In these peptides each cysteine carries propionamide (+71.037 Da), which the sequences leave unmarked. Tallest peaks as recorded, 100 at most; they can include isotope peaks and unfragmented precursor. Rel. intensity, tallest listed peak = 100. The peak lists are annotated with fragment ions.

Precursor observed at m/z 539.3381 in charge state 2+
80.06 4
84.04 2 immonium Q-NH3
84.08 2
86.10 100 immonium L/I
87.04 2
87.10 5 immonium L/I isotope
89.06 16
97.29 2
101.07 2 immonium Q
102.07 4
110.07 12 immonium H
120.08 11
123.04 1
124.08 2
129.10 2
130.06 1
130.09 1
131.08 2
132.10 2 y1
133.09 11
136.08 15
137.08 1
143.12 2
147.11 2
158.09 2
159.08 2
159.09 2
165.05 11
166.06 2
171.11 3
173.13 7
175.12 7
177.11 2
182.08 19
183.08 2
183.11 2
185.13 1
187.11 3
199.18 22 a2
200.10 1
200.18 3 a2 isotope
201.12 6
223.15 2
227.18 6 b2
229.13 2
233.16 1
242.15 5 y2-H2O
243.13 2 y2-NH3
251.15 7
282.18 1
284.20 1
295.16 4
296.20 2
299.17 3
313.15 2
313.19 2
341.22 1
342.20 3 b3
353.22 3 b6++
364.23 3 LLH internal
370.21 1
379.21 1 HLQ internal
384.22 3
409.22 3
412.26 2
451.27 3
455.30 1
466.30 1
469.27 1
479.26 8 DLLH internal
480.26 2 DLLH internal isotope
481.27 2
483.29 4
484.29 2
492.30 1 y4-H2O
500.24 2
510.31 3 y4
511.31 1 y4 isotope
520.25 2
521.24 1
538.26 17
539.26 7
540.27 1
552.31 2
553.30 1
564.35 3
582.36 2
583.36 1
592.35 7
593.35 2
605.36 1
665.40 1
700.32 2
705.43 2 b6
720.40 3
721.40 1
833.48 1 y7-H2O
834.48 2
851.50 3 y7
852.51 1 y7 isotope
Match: LLDLLHLQL
Confidence: medium, 70%
Measured neutral mass: 1076.662 Da

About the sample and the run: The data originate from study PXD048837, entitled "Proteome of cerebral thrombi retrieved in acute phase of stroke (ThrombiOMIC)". The sample is from Homo sapiens. The protease here was trypsin. Mass spectrometer: Q Exactive. Fragmentation method: HCD.